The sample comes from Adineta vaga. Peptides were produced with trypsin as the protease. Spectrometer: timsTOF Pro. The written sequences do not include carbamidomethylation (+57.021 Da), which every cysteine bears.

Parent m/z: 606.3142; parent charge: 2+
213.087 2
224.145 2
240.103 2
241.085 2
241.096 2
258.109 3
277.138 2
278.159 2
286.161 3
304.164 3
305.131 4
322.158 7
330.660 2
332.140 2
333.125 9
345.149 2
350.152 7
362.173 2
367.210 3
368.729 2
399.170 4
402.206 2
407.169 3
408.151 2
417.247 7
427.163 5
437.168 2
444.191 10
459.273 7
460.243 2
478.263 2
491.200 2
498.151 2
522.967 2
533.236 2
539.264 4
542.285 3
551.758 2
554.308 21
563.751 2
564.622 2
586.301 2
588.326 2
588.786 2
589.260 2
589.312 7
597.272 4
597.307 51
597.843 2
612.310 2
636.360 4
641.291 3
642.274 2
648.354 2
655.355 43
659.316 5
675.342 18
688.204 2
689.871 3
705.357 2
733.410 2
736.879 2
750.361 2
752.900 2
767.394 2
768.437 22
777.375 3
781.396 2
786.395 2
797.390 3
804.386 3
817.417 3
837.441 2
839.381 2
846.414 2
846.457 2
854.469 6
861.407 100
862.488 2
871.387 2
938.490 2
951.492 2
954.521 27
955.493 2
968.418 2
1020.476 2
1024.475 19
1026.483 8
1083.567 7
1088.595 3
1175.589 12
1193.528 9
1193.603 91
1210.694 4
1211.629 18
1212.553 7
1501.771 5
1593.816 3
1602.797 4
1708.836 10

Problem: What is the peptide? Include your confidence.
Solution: QEWLTHLER
Confidence: 99%

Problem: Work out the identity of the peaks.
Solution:
240.103 b2-H2O
241.085 b2-NH3
258.109 b2
304.164 y2
417.247 y3
427.163 b3-NH3
444.191 b3
539.264 b4-H2O
542.285 y8++
554.308 y4
597.307 parent-H2O++
641.291 b5-NH3
655.355 y5
768.437 y6
777.375 b6-H2O
954.521 y7
1020.476 b8-NH3
1083.567 y8
1211.629 parent